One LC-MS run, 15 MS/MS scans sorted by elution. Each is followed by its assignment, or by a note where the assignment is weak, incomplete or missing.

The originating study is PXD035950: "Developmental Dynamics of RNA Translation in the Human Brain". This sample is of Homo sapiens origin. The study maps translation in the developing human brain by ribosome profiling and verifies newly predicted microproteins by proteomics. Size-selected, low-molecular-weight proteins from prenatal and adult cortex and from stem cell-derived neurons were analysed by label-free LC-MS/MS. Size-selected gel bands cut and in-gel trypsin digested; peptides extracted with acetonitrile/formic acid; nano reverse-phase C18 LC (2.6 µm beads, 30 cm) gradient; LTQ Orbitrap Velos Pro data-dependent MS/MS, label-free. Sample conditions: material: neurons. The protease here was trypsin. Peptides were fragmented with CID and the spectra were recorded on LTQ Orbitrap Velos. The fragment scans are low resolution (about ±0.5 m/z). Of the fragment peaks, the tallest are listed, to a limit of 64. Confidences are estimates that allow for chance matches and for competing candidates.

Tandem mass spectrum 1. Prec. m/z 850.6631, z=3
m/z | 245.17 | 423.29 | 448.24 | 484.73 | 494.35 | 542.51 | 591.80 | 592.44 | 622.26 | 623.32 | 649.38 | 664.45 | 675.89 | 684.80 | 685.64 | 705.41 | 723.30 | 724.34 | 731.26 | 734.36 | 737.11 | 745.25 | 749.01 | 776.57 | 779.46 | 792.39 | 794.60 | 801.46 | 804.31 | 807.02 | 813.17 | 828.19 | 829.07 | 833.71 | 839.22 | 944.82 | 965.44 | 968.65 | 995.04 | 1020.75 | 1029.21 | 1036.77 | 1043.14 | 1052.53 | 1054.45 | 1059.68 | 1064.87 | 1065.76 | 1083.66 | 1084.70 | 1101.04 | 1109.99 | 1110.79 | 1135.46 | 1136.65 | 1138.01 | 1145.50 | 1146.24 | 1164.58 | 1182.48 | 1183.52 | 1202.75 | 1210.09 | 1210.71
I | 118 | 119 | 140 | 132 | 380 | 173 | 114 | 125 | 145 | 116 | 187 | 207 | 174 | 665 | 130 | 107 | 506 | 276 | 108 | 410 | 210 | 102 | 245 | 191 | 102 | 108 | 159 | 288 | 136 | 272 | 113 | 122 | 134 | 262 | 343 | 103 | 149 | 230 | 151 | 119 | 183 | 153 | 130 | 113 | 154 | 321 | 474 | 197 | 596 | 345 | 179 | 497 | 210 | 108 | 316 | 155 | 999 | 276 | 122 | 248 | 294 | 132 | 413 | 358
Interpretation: NADMSEDM[+31.9898]QQDAVDC[+71.0371]ATQAM[+15.9949]EK
Probability: 65%
Could also be: NADM[+31.9898]SEDMQQDAVDC[+71.0371]ATQAM[+15.9949]EK (prob. 15%); anything else (prob. 20%)
Protein match: Dynein light chain 2, cytoplasmic (DYNLL2, Q96FJ2) | Location: 10-31
Ions assigned (top candidate): y3 = 423.29, y4 = 494.35, y9++ = 542.51, y10++ or b10++ = 591.80, y5 = 622.26, b11++ = 649.38, b12-H2O++ or y12-H2O++ = 675.89, b12++ or y12++ = 684.80, y6-H2O = 705.41, y6 = 723.30, y6 isotope = 724.34, b13++ = 734.36, b7-H2O = 745.25, y13++ = 749.01, y7 = 794.60, y14++ = 813.17, y8 = 968.65, b18++ = 1029.21, b9 = 1054.45, b19++ = 1064.87, y9 = 1083.66, y9 isotope = 1084.70, b20++ = 1138.01, y10-H2O or b10-H2O = 1164.58, b10 or y10 = 1182.48, b21++ = 1202.75

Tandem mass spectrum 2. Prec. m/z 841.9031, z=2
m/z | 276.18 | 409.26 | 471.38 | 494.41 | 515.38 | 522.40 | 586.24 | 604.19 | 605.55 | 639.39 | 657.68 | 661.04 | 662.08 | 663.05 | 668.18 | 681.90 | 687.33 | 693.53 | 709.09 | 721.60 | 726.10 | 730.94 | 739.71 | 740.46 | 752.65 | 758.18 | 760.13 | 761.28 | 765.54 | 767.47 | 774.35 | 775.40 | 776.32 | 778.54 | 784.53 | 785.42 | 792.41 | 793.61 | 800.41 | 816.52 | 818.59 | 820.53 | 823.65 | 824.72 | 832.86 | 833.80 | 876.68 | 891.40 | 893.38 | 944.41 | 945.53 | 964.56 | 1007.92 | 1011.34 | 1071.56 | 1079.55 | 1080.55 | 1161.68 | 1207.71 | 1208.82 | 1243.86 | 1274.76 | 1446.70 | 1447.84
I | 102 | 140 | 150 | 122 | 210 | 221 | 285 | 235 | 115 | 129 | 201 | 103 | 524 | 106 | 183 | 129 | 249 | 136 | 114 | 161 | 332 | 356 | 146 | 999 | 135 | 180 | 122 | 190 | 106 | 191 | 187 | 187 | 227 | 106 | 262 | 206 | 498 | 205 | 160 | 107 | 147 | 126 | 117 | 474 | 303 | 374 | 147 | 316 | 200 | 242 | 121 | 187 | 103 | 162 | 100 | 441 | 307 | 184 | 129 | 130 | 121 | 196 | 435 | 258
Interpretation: HVGDLGNVTADKDGVAD
Probability: 99%
Formula: C69H111N21O28 | Calculated monoisotopic mass: 1681.7907 Da | Mass error: +0.5 ppm | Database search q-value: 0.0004 | Protein match: Superoxide dismutase [Cu-Zn] (SOD1, P00441) | Location: 81-97
Ions assigned: b3-H2O = 276.18, b4 = 409.26, b5 = 522.40, b13++ = 662.08, b8-H2O = 774.35, b8-NH3 or b16++ = 775.40, b8 = 792.41, b8 isotope = 793.61, precursor-H2O++ = 832.86, precursor-NH3++ = 833.80, y9 = 891.40, b9 = 893.38, b10 = 964.56, b11 = 1079.55, b11 isotope = 1080.55, y12 = 1161.68, b12 = 1207.71, y13 = 1274.76, y15 = 1446.70, y15 isotope = 1447.84

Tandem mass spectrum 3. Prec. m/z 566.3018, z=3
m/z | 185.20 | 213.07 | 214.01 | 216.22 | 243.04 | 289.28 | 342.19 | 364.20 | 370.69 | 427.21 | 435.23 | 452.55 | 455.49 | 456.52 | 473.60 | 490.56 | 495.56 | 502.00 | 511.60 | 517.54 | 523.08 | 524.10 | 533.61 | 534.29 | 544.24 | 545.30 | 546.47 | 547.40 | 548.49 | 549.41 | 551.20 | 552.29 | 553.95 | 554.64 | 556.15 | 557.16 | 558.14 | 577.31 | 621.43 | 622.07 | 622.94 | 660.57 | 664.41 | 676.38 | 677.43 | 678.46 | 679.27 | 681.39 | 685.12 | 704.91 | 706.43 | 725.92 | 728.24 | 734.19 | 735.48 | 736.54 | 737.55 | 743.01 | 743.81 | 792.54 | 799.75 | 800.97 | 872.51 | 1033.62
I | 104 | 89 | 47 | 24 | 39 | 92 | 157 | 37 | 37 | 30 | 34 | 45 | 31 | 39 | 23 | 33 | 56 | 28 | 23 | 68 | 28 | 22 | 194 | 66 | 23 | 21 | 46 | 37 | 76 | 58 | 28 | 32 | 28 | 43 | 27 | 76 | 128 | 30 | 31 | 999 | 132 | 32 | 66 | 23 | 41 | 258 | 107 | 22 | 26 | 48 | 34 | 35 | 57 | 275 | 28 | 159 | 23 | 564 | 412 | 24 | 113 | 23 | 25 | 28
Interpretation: VLEIPSKEHPYDAAK
Probability: 99%
Formula: C77H121N19O24 | Calculated monoisotopic mass: 1695.8832 Da | Mass error: +0.2 ppm | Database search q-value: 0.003 | Protein match: V-type proton ATPase subunit F (ATP6V1F, Q16864) | Location: 88-102
Ions assigned: a2 = 185.20, b2 = 213.07, y3 = 289.28, b3 = 342.19, y14+++ = 533.61, b5 = 552.29, b6-H2O = 621.43, y11++ = 622.07, y6 = 664.41, y12++ = 678.46, b12++ = 704.91, y13-H2O++ = 734.19, y13++ = 743.01, y14++ = 799.75, b9 = 1033.62

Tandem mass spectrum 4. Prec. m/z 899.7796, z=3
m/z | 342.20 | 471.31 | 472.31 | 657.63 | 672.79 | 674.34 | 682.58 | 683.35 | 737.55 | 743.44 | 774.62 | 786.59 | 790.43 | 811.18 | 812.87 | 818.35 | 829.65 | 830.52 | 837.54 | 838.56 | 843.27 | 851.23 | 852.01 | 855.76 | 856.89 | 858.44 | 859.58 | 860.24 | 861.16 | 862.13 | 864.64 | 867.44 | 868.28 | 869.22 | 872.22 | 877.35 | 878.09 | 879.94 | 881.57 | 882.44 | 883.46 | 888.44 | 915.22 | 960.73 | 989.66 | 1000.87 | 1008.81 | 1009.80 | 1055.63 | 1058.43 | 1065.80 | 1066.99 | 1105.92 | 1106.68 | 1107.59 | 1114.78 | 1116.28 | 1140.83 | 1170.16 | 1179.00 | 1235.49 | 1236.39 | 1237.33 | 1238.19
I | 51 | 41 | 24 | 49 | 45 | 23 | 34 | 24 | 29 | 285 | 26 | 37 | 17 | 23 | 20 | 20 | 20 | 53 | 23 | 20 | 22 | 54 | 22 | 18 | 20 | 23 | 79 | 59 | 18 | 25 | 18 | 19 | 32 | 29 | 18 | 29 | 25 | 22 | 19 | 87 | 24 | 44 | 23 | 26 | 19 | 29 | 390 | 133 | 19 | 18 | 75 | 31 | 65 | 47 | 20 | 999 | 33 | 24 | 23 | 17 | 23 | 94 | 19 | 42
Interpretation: LLDEPNPNSPANSQAAQLYQENKR
Probability: 90%
Formula: C114H181N35O41 | Calculated monoisotopic mass: 2696.3154 Da | Mass error: +0.6 ppm | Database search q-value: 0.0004
Ions assigned: b3 = 342.20, b4 = 471.31, y5 = 674.34, b6 = 682.58, y20+++ = 743.44, y6 = 837.54, y15++ = 859.58, y18++ = 1008.81, y19++ = 1065.80, y22++ = 1236.39

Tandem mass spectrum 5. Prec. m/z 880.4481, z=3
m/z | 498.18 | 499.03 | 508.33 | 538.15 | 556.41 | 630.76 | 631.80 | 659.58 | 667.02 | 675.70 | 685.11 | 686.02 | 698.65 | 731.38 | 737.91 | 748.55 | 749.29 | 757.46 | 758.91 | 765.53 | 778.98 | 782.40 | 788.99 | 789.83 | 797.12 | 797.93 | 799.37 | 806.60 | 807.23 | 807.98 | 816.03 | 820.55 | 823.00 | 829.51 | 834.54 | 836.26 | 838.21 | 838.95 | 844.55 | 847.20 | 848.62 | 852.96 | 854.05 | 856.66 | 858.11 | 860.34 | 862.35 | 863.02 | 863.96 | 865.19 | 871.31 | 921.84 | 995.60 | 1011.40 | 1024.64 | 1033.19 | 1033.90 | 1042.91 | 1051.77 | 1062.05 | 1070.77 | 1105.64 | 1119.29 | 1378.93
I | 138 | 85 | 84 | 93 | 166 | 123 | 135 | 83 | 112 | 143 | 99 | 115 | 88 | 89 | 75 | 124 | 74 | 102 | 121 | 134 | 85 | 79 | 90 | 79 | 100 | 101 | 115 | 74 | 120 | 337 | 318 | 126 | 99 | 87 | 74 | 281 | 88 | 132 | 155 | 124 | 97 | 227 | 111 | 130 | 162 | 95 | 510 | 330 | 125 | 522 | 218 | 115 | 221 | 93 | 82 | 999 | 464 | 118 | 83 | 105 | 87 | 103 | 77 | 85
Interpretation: SATAATAPPAAPAGEGGPPAPPPNLTSNR via the M+1 peak
Probability: 80%
Could also be: anything else (prob. 20%)
Ions assigned: y13++ = 659.58, y17++ = 816.03, y18++ = 865.19, b21++ = 871.31, y9 = 995.60, y22++ = 1033.19, y24++ = 1119.29

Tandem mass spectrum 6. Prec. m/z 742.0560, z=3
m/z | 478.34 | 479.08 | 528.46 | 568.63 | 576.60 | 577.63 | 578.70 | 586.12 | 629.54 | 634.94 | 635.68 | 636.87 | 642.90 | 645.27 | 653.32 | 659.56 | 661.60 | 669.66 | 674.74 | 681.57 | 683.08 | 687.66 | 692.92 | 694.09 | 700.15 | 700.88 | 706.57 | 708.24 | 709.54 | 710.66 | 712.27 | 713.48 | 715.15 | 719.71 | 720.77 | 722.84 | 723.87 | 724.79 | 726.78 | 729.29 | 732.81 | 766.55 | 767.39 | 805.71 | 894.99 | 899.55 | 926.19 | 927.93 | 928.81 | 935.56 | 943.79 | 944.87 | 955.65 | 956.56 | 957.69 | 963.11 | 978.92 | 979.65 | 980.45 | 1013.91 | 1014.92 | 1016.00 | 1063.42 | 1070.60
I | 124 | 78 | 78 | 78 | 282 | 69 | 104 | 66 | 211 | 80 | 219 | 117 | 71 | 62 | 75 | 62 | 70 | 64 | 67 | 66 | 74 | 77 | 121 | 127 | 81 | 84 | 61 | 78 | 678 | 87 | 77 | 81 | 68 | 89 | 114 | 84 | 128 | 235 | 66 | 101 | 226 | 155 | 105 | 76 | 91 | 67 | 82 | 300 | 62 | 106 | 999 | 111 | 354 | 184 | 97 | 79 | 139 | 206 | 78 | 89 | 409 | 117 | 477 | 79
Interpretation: not identified

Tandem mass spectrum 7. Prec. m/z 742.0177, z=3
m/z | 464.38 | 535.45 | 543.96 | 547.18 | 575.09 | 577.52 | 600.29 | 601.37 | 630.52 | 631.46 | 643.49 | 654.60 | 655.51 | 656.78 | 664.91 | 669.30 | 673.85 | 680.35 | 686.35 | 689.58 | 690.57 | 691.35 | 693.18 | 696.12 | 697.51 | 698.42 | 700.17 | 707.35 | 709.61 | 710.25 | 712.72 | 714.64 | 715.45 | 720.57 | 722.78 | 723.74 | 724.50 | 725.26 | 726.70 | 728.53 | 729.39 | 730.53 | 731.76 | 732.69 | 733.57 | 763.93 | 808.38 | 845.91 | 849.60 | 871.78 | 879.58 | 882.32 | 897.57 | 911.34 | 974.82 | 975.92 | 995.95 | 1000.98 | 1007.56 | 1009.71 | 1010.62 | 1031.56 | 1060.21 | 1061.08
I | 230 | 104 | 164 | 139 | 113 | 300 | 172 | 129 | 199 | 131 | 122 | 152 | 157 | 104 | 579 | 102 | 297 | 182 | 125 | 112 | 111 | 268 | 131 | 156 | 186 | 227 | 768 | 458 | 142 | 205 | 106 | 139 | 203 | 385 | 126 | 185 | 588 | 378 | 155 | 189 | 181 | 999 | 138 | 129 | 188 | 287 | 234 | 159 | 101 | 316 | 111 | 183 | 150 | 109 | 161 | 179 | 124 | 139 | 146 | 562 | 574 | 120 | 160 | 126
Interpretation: LSELDDRADALQAGASQFETS
Probability: 85%
Could also be: anything else (prob. 15%)
Formula: C92H146N26O38 | Calculated monoisotopic mass: 2223.0291 Da | Mass error: +1.0 ppm | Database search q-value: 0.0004
Ions assigned: b10++ = 543.96, b11++ = 600.29, y6 = 698.42, b13++ = 700.17, b14++ = 728.53, b15++ = 763.93, b17++ = 871.78, y9 = 897.57, b19++ = 1009.71, b20++ = 1060.21

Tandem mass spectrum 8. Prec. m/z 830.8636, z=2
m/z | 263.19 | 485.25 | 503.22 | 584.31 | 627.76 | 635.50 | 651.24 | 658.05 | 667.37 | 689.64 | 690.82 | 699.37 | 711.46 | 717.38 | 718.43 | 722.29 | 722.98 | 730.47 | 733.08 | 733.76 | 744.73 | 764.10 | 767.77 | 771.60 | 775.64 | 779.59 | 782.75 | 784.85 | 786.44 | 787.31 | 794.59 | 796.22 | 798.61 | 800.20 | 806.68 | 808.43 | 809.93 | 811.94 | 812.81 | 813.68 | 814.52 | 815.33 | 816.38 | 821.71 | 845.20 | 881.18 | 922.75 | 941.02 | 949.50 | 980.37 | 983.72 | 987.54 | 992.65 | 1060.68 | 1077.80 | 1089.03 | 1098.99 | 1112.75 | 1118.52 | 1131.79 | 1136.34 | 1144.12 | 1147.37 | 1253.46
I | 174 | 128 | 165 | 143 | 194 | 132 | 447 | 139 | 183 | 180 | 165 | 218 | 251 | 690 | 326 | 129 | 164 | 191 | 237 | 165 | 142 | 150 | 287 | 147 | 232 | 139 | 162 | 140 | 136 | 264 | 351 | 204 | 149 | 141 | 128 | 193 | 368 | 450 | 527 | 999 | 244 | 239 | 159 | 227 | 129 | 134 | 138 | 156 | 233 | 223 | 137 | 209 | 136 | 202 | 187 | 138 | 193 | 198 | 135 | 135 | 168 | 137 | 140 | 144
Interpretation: unassigned

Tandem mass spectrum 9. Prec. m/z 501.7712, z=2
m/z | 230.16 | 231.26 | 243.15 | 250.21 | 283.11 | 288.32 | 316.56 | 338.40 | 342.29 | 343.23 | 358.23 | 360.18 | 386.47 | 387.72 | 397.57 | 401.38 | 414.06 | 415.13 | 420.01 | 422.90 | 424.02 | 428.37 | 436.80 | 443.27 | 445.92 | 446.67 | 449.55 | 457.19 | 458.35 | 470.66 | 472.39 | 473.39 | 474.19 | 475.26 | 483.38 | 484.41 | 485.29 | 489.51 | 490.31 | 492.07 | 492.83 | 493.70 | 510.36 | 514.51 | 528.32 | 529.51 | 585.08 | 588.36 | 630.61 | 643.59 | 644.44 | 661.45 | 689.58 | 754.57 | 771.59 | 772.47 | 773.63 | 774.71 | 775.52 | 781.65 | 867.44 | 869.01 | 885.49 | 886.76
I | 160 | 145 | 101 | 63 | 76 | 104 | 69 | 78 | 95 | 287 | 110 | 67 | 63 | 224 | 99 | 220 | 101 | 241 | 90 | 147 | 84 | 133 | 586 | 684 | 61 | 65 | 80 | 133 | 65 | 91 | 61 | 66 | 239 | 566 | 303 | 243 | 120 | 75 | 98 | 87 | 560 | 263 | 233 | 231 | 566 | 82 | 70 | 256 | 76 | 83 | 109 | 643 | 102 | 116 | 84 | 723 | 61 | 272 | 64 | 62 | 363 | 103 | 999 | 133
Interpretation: LEATIN[+0.9840]ELV
Probability: 99%
Formula: C44H75N9O17 | Calculated monoisotopic mass: 1001.5281 Da | Mass error: -0.2 ppm | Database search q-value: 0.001 | Protein match: Thioredoxin (TXN, P10599) | Location: 97-105
Ions assigned: b2 = 243.15, y3 = 360.18, b4 = 415.13, y4 = 475.26, precursor-H2O++ = 492.83, b5-H2O = 510.36, b5 = 528.32, b5 isotope = 529.51, y5 = 588.36, b7 = 772.47, b7 isotope = 773.63, b8-H2O = 867.44, b8 = 885.49

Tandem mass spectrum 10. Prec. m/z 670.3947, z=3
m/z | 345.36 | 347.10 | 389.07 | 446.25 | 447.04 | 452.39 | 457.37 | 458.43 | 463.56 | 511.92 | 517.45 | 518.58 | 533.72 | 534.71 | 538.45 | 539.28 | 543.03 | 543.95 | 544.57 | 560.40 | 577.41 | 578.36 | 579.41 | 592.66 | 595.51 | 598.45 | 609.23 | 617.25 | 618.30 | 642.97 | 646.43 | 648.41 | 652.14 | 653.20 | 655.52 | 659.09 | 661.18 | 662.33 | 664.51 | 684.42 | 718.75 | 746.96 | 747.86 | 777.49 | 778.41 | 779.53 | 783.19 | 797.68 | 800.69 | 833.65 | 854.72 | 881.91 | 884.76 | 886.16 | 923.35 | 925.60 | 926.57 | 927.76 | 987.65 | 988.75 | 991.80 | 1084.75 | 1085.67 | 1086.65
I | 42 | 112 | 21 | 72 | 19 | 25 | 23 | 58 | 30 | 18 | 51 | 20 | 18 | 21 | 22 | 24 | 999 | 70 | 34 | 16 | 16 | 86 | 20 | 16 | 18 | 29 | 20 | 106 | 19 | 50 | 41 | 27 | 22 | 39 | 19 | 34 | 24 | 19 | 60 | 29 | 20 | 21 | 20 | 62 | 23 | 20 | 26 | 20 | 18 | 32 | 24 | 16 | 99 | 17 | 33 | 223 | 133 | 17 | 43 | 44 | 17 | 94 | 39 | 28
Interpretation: LKPVVSTEAPPIIFATPTK
Probability: 99%
Formula: C95H157N21O26 | Calculated monoisotopic mass: 2008.1609 Da | Mass error: +0.7 ppm | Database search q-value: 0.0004 | Protein match: Cytochrome c oxidase subunit 7A2-like, mitochondrial (COX7A2L, O14548) | Location: 26-44
Ions assigned: y3 = 345.36, y4 = 446.25, b9++ = 463.56, y5 = 517.45, y5 isotope = 518.58, y10++ = 543.03, y11++ = 578.36, b12++ = 617.25, y12++ = 642.97, y6-H2O = 646.43, y7 = 777.49, y7 isotope = 778.41, b8 = 854.72, y17++ = 884.76, b9 = 925.60, b9 isotope = 926.57, y9 = 987.65, y10 = 1084.75, y10 isotope = 1085.67

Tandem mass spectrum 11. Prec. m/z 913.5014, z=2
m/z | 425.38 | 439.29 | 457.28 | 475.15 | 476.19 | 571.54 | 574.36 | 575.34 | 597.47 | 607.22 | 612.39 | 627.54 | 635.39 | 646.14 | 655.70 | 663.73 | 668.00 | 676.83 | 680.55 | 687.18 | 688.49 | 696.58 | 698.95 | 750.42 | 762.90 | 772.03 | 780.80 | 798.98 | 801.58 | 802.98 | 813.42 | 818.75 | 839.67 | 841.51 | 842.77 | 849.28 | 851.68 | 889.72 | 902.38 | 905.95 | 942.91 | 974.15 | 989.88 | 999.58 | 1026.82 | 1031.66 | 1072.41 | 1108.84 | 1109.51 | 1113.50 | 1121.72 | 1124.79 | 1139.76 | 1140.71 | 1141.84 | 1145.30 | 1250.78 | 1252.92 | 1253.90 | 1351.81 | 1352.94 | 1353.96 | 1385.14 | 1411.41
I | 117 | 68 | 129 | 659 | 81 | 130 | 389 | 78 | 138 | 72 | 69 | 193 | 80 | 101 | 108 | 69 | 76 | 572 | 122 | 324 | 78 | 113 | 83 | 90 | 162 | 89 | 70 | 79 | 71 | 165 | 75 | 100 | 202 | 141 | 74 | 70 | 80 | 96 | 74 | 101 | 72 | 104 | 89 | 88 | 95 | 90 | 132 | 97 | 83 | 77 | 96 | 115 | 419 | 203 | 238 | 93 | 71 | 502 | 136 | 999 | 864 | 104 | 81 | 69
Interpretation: no reliable match

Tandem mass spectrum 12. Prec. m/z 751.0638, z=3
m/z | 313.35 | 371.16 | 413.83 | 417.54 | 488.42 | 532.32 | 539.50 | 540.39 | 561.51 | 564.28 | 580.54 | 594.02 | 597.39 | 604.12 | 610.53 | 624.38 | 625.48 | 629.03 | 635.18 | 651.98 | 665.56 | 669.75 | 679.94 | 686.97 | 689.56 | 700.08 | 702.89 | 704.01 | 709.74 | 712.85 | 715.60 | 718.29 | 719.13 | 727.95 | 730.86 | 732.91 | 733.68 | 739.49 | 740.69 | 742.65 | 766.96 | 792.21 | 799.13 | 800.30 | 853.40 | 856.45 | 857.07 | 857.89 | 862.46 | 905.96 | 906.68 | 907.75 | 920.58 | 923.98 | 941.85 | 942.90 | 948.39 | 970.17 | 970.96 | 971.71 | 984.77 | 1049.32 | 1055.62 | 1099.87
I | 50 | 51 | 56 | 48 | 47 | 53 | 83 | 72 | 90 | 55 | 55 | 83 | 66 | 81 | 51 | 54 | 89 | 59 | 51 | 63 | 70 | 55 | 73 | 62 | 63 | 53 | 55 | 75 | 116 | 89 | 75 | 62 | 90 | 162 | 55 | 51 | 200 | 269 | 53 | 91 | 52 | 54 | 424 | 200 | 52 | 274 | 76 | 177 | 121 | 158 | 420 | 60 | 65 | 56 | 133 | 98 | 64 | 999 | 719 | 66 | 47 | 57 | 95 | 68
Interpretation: AAGLGAVDPQLQHFIEVETQK
Probability: 90%
Formula: C100H159N27O32 | Calculated monoisotopic mass: 2250.1644 Da | Mass error: +2.3 ppm | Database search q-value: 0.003 | Protein match: Mitochondrial import inner membrane translocase subunit Tim8 A (TIMM8A, O60220) | Location: 9-29
Ions assigned: b4 = 313.35, b12++ = 561.51, y5 = 604.12, y13++ = 799.13, y14++ = 856.45, b10-H2O = 862.46, y15++ = 905.96, y16++ = 941.85, y17++ = 970.17

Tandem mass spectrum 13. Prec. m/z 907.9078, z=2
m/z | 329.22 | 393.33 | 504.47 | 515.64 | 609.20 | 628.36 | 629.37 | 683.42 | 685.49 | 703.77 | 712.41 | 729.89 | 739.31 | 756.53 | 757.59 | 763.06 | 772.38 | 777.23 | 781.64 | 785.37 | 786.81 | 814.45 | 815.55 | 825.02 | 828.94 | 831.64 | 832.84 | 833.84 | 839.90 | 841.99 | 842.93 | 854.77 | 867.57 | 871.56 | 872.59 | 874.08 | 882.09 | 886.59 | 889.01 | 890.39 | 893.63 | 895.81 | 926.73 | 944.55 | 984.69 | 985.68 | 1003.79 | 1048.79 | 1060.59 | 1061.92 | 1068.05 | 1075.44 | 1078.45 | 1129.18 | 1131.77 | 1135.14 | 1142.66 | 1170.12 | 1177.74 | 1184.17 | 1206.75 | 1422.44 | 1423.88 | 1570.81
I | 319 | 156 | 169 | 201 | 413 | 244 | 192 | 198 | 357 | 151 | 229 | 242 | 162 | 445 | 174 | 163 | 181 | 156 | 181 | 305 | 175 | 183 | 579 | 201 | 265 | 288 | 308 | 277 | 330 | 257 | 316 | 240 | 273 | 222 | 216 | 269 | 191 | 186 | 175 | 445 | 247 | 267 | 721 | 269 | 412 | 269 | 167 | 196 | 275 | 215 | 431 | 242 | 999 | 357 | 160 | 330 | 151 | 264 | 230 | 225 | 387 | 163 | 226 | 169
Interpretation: LDTNSDGQLDFSEFLN
Probability: 85%
Could also be: anything else (prob. 15%)
Formula: C78H115N19O31 | Calculated monoisotopic mass: 1813.8006 Da | Mass error: +0.2 ppm | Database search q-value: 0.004 | Protein match: Protein S100-A11 (S100A11, P31949) | Location: 67-82
Ions assigned: y3 = 393.33, y4-H2O = 504.47, y5 = 609.20, b6-H2O = 628.36, b7-H2O = 685.49, y6 = 756.53, y6 isotope = 757.59, b8-NH3 = 814.45, b8 = 831.64, y7 = 871.56, b9 = 944.55, y8 = 984.69, y8 isotope = 985.68, b11 = 1206.75

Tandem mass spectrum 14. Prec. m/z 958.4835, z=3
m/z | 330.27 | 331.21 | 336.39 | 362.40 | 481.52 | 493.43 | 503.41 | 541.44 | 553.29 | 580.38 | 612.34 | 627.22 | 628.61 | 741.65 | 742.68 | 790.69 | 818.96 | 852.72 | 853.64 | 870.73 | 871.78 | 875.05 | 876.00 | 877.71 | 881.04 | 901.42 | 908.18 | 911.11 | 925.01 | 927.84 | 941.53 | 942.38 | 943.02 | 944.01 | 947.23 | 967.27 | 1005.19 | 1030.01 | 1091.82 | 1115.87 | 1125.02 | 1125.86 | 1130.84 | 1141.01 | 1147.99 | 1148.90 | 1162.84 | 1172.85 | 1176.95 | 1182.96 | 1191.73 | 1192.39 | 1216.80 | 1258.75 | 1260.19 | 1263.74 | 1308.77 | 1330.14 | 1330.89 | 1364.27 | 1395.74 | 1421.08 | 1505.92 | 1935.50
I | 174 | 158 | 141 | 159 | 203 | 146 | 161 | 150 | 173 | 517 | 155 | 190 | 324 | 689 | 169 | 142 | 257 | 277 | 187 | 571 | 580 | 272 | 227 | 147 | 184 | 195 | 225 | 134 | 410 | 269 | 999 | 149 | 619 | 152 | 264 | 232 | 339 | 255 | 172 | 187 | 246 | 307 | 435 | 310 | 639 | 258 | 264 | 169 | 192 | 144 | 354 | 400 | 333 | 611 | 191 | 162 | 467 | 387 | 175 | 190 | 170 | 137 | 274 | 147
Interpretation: SELYSPLSGEVTEINEALAENPGLVNK
Probability: 99%
Formula: C125H201N31O46 | Calculated monoisotopic mass: 2872.4342 Da | Mass error: -1.9 ppm | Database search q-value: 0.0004 | Protein match: Glycine cleavage system H protein, mitochondrial (GCSH, P23434) | Location: 110-136
Ions assigned: b3 = 330.27, b4 = 493.43, b5 = 580.38, y7 = 741.65, y7 isotope = 742.68, b7 = 790.69, y8-H2O = 852.72, y8-H2O isotope = 853.64, y8 = 870.73, b16++ = 875.05, b8 = 877.71, y9 = 941.53, y9 isotope = 942.38, b18++ = 967.27, y11 = 1125.86, y22++ = 1147.99, b11 = 1162.84, b22++ = 1172.85, b23-H2O++ = 1192.39, b12 = 1263.74, b26++ = 1364.27, b14 = 1505.92

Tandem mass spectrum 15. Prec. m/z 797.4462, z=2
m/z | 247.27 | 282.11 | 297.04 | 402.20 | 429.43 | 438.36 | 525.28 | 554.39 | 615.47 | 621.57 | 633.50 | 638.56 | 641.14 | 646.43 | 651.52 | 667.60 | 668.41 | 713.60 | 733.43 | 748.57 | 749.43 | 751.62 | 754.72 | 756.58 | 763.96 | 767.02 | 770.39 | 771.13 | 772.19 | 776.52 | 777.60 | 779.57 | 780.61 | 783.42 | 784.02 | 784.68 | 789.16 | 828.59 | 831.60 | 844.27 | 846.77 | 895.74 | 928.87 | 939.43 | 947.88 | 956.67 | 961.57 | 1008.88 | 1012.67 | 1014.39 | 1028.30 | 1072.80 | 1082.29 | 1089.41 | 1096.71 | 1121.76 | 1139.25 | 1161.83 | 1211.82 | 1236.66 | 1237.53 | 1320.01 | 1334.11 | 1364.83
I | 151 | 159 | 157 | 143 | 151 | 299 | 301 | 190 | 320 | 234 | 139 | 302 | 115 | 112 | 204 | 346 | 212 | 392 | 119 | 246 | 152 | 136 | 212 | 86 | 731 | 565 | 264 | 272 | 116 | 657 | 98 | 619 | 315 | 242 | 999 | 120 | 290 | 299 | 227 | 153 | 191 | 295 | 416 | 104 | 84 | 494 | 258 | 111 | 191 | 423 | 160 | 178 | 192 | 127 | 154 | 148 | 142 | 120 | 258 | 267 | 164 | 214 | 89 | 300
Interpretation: QILLGIQELLNEPN
Probability: 99%
Formula: C71H120N18O23 | Calculated monoisotopic mass: 1592.8774 Da | Mass error: +0.3 ppm | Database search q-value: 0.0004 | Protein match: SUMO-conjugating enzyme UBC9 (UBE2I, P63279) | Location: 111-124
Ions assigned: b5 = 525.28, b6-NH3 = 621.57, b6 = 638.56, b7-H2O = 748.57, b7-H2O isotope = 749.43, y7 = 828.59, b8 = 895.74, y8 = 956.67, b9 = 1008.88, b10 = 1121.76, b12 = 1364.83